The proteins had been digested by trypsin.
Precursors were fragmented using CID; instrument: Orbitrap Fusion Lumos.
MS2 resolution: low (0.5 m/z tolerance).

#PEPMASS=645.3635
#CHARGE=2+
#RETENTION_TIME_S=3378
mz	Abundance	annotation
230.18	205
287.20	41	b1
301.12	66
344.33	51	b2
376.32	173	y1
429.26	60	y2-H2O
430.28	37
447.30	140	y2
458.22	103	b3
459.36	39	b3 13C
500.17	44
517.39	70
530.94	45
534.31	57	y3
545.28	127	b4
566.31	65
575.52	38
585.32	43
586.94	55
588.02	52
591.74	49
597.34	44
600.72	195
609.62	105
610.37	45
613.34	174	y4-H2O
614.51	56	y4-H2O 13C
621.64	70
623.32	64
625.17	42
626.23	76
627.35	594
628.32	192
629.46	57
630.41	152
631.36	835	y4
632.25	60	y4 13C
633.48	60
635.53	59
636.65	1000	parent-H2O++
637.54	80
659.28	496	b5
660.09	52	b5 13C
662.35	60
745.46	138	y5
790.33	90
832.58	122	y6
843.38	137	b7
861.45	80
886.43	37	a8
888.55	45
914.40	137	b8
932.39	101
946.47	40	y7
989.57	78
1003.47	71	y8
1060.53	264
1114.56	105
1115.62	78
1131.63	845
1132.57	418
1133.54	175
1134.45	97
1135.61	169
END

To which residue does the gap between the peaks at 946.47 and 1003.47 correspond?
Between the peaks lies a gap of 57.00, matching glycine (G), for which the residue mass is 57.02.

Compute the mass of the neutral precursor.
The expression (m/z − 1.00728) × 2 evaluates to 1288.712 Da.

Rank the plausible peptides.
[TMT6plex]-GGNSNPSAK[TMT6plex]
Confidence in the match: 99%
Alternative assignments: nothing close

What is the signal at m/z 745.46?
The ion y5 accounts for m/z 745.46: the last 5 residues (NPSAK), charge 1+.

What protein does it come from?
Large ribosomal subunit protein P2 (Rplp2, P02401), residues 13 to 21 (not unique: other genes encoding it, 2).

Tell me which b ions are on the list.
b1, b2, b3, b4, b5, b7 and b8.

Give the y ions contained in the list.
y1, y2, y3, y4, y5, y6, y7 and y8.